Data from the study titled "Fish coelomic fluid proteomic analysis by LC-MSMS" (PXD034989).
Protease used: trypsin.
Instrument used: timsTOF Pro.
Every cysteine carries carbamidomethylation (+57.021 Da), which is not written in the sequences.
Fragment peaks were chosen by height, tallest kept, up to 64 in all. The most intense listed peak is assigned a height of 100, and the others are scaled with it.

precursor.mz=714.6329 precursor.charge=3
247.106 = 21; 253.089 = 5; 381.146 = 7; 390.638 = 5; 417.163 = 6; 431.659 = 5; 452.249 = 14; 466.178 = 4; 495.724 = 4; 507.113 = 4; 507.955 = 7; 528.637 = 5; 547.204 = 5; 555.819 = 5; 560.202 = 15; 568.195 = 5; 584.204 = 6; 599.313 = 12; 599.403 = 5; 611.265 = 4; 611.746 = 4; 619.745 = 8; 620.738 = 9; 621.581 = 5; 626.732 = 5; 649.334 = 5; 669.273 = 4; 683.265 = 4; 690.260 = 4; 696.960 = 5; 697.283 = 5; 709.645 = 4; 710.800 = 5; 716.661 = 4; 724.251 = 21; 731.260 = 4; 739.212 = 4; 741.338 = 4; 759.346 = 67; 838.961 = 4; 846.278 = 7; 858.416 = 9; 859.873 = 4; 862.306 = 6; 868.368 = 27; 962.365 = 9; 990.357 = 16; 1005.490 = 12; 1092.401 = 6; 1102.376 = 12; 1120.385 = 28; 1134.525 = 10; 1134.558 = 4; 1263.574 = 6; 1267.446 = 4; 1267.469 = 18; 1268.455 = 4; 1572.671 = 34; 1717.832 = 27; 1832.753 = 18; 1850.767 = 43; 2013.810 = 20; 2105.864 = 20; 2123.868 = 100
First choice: QYDYGDHEEFVCFTGFK (99%)
Modified residues: only the fixed ones; Formula: C98H128N22O31S; Explained intensity: 50%; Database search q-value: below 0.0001
Fragment ions: 431.659 b7-NH3++, 452.249 y4, 560.202 b9-H2O++, 599.313 y5, 683.265 b11-H2O++, 724.251 b6-H2O, 741.338 y6-H2O, 759.346 y6, 858.416 y7, 859.873 y14-NH3++, 862.306 b7-NH3, 868.368 y14++, 990.357 b8-H2O, 1005.490 y8, 1120.385 b9-NH3, 1134.525 y9, 1263.574 y10, 1267.446 b10-NH3, 1268.455 b10-NH3 iso1, 1572.671 y13, 1832.753 y15-H2O, 1850.767 y15, 2013.810 y16